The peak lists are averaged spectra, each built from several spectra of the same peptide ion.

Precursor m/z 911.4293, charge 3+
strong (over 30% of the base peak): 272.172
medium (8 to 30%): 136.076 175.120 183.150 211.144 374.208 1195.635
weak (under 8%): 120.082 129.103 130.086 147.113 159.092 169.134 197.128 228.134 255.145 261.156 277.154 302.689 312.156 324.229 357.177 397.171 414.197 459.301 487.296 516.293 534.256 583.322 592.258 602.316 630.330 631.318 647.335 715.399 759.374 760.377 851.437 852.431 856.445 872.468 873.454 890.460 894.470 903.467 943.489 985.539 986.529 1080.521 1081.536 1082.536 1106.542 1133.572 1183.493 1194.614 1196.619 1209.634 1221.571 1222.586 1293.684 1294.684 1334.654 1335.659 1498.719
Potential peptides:
  HPEGEFSVDQGYAC(cam)GLLLENGGNLR	0.90
Modifications: carbamidomethylation on C14; Molecular formula: C117H178N34O40S; Calculated monoisotopic mass: 2731.2660 Da; Bonds covered: 7 of 24
What each peak is:
120.082 → imm(F)
136.076 → imm(Y)
175.120 → y1
516.293 → y5
592.258 → b11²⁺
630.330 → y6
759.374 → y7
872.468 → y8
985.539 → y9
1183.493 → b11

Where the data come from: Species of origin: Escherichia coli. Frag. method: HCD.